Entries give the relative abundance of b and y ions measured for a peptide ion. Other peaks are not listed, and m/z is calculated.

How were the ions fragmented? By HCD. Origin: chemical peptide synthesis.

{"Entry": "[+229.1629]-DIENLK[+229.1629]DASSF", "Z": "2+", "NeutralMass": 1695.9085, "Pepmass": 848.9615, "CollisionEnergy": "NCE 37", "mz": [166.086, 345.197, 458.281, 586.358, 587.324, 643.871, 679.390, 701.367, 722.906, 766.422, 814.451, 883.472, 996.556, 1110.599, 1239.642, 1352.726], "intensity": [20, 539, 180, 200, 280, 999, 200, 370, 190, 120, 230, 190, 100, 110, 120, 100], "ion": ["y1", "b1", "b2", "b6++", "b3", "b7++", "b8++", "b4", "b9++", "b10++", "b5", "y6", "y7", "y8", "y9", "y10"]}

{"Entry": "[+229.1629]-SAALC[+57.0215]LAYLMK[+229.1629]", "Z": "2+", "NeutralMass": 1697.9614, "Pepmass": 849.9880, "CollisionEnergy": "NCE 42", "mz": [317.202, 376.276, 388.239, 459.276, 507.316, 572.361, 620.400, 732.391, 783.464, 845.475, 854.501, 916.512, 967.585, 1079.576, 1192.660, 1323.700], "intensity": [450, 709, 669, 999, 400, 559, 240, 609, 190, 340, 140, 350, 60, 110, 60, 30], "ion": ["b1", "y1", "b2", "b3", "y2", "b4", "y3", "b5", "y4", "b6", "y5", "b7", "y6", "b8", "b9", "b10"]}

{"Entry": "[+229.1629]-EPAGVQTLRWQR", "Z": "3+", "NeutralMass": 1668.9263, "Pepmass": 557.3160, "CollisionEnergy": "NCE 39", "mz": [175.119, 303.178, 359.213, 379.725, 456.266, 489.257, 494.278, 527.303, 572.323, 584.324, 591.346, 607.841, 656.368, 683.393, 748.415, 758.442, 811.451, 859.490, 912.499, 987.548, 1311.728], "intensity": [490, 70, 729, 40, 190, 230, 30, 210, 20, 999, 60, 60, 599, 250, 50, 110, 60, 20, 40, 40, 30], "ion": ["y1", "y2", "b1", "y5++", "b2", "y3", "y7++", "b3", "y9++", "b4", "b9++", "y10++", "y11++", "b5", "b11++", "y5", "b6", "y6", "b7", "y7", "y11"]}

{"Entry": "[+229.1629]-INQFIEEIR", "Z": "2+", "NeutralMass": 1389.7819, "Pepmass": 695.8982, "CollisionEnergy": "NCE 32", "mz": [175.119, 288.203, 343.254, 417.246, 457.297, 546.288, 585.356, 659.372, 732.424, 806.441, 845.508, 934.499, 974.551, 1048.542, 1103.593, 1216.677], "intensity": [390, 999, 330, 180, 140, 40, 180, 60, 290, 90, 240, 90, 420, 450, 829, 190], "ion": ["y1", "y2", "b1", "y3", "b2", "y4", "b3", "y5", "b4", "y6", "b5", "y7", "b6", "y8", "b7", "b8"]}

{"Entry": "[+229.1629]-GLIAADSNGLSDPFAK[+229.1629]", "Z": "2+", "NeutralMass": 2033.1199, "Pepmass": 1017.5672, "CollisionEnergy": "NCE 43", "mz": [287.192, 376.276, 400.276, 447.313, 513.360, 584.397, 594.381, 655.434, 691.434, 770.461, 806.461, 857.493, 893.493, 971.536, 1028.557, 1063.599, 1141.641, 1264.673, 1343.700], "intensity": [559, 460, 999, 340, 589, 410, 90, 140, 869, 300, 30, 40, 30, 50, 70, 10, 20, 10, 60], "ion": ["b1", "y1", "b2", "y2", "b3", "b4", "y3", "b5", "y4", "b6", "y5", "b7", "y6", "b8", "b9", "y8", "b10", "y10", "b12"]}

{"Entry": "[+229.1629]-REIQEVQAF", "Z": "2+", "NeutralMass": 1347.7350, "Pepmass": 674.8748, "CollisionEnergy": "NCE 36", "mz": [166.086, 237.123, 365.182, 378.732, 386.271, 443.253, 492.787, 515.314, 556.817, 592.335, 628.398, 756.457, 885.499, 984.568, 1112.626, 1183.663], "intensity": [270, 90, 20, 150, 50, 999, 400, 50, 869, 130, 60, 110, 659, 270, 120, 20], "ion": ["y1", "y2", "y3", "b4++", "b1", "b5++", "b6++", "b2", "b7++", "b8++", "b3", "b4", "b5", "b6", "b7", "b8"]}

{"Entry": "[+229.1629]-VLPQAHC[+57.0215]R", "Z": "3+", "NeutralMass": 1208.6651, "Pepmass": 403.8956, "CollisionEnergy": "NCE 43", "mz": [175.119, 236.608, 329.239, 335.150, 336.156, 442.323, 472.209, 543.246, 667.434, 671.304], "intensity": [699, 50, 999, 170, 20, 679, 90, 100, 10, 30], "ion": ["y1", "y3++", "b1", "y2", "y5++", "b2", "y3", "y4", "b4", "y5"]}

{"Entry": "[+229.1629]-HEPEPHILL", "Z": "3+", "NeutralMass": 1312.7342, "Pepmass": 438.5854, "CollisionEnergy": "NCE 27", "mz": [132.102, 184.118, 245.186, 248.639, 297.166, 361.687, 367.229, 409.742, 410.214, 478.743, 496.272, 535.285, 591.827, 592.382, 722.367, 818.477, 819.420], "intensity": [40, 20, 110, 60, 40, 60, 130, 50, 60, 999, 140, 200, 30, 50, 80, 30, 20], "ion": ["y1", "b1++", "y2", "b2++", "b3++", "b4++", "b1", "y7++", "b5++", "b6++", "b2", "b7++", "b8++", "y5", "b4", "y7", "b5"]}

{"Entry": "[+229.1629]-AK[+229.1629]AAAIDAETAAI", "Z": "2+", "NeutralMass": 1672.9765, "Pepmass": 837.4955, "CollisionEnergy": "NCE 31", "mz": [132.102, 203.139, 274.176, 375.224, 492.834, 550.347, 585.866, 650.387, 700.911, 736.430, 771.948, 800.539, 871.577, 984.661, 1099.688, 1170.725, 1299.767, 1400.815], "intensity": [10, 60, 20, 20, 110, 470, 170, 649, 939, 999, 949, 20, 40, 40, 40, 30, 60, 20], "ion": ["y1", "y2", "y3", "y4", "b6++", "b7++", "b8++", "b9++", "b10++", "b11++", "b12++", "b4", "b5", "b6", "b7", "b8", "b9", "b10"]}

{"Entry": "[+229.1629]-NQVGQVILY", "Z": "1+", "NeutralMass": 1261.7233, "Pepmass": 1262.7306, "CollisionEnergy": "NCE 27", "mz": [344.213, 472.272, 571.340, 628.362, 756.420, 855.489, 919.525, 968.573, 1081.657], "intensity": [50, 160, 310, 100, 420, 839, 20, 999, 809], "ion": ["b1", "b2", "b3", "b4", "b5", "b6", "y8", "b7", "b8"]}

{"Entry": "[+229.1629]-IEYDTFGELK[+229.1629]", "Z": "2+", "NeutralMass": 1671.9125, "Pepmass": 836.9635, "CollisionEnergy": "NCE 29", "mz": [343.254, 376.276, 472.297, 489.360, 675.424, 750.387, 923.540, 1184.567, 1201.630, 1330.673], "intensity": [500, 500, 500, 500, 250, 999, 999, 250, 250, 500], "ion": ["b1", "y1", "b2", "y2", "y4", "b4", "y6", "b8", "y8", "y9"]}

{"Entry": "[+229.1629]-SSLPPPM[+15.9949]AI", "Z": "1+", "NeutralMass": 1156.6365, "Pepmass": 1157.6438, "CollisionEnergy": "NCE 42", "mz": [132.102, 203.139, 317.202, 350.174, 404.234, 447.227, 517.318, 544.280, 614.371, 641.333], "intensity": [20, 30, 350, 40, 999, 110, 340, 180, 60, 20], "ion": ["y1", "y2", "b1", "y3", "b2", "y4", "b3", "y5", "b4", "y6"]}

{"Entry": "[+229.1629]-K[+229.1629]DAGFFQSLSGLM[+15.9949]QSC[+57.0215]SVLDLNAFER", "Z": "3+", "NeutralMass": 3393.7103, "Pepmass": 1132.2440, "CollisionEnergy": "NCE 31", "mz": [175.119, 351.731, 451.230, 489.295, 522.267, 562.829, 626.858, 636.310, 670.374, 702.455, 726.916, 749.394, 770.432, 798.943, 855.485, 864.421, 929.003, 977.505, 993.032, 1036.548, 1076.573, 1163.605, 1252.709, 1266.156, 1323.636, 1339.741, 1410.668, 1452.825, 1538.727], "intensity": [285, 571, 285, 143, 285, 143, 571, 571, 856, 285, 571, 856, 714, 571, 714, 714, 571, 999, 143, 143, 571, 571, 428, 143, 571, 285, 714, 285, 285], "ion": ["y1", "b2++", "y3", "b5++", "y4", "b6++", "b7++", "y5", "b8++", "b2", "b9++", "y6", "b10++", "b11++", "b12++", "y7", "b13++", "y8", "b14++", "b15++", "y9", "y10", "b7", "b19++", "y11", "b8", "y12", "b9", "y13"]}

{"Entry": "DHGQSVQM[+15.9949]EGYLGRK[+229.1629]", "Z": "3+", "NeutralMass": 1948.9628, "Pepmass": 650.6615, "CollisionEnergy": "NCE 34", "mz": [253.093, 310.115, 351.745, 376.276, 438.173, 461.787, 525.205, 526.309, 599.826, 663.856, 713.390, 752.332, 756.906, 820.935, 849.446, 922.567], "intensity": [999, 190, 10, 90, 110, 170, 60, 40, 50, 140, 120, 20, 260, 120, 609, 20], "ion": ["b2", "b3", "y4++", "y1", "b4", "y6++", "b5", "y7++", "y8++", "y9++", "y10++", "b7", "y11++", "y12++", "y13++", "y6"]}